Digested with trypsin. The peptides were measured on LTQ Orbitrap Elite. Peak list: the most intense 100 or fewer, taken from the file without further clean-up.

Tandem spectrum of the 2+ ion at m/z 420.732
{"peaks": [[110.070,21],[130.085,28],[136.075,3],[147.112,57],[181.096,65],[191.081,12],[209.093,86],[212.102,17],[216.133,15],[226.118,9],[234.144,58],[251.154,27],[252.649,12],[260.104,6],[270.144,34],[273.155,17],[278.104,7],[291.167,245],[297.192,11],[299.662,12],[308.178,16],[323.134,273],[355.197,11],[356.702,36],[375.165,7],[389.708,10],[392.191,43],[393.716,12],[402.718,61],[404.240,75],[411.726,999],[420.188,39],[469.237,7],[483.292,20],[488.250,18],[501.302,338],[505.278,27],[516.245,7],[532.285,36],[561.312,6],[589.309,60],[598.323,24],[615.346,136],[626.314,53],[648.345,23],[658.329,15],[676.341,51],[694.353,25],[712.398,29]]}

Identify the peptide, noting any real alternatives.
QPNPLGSK (0.99)

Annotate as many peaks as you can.
| m/z | ion |
|---|---|
| 147.112 | y1 |
| 234.144 | y2 |
| 291.167 | y3 |
| 501.302 | y5 |
| 251.154 | y5++ |
| 615.346 | y6 |
| 308.178 | y6++ |
| 712.398 | y7 |
| 356.702 | y7++ |
| 226.118 | b2 |
| 694.353 | b7 |
| 130.085 | y1-NH3 |
| 216.133 | y2-H2O |
| 273.155 | y3-H2O |
| 483.292 | y5-H2O |
| 598.323 | y6-NH3 |
| 299.662 | y6-NH3++ |
| 209.093 | b2-NH3 |
| 323.134 | b3-NH3 |
| 532.285 | b5-H2O |
| 589.309 | b6-H2O |
| 676.341 | b7-H2O |
| 411.726 | precursor-H2O++ |
| 212.102 | internal PN |
| 355.197 | internal PLGS |

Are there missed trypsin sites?
No site was missed.

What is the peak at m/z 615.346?
At m/z 615.346: y6, corresponding to the last 6 residues (NPLGSK), charge 1+.

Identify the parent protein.
Uncharacterized protein (POCTA_138.1.T0090058, A0A8S1SCR8, Paramecium octaurelia), residues 1349 to 1356 (other genes whose proteins hold it: 3).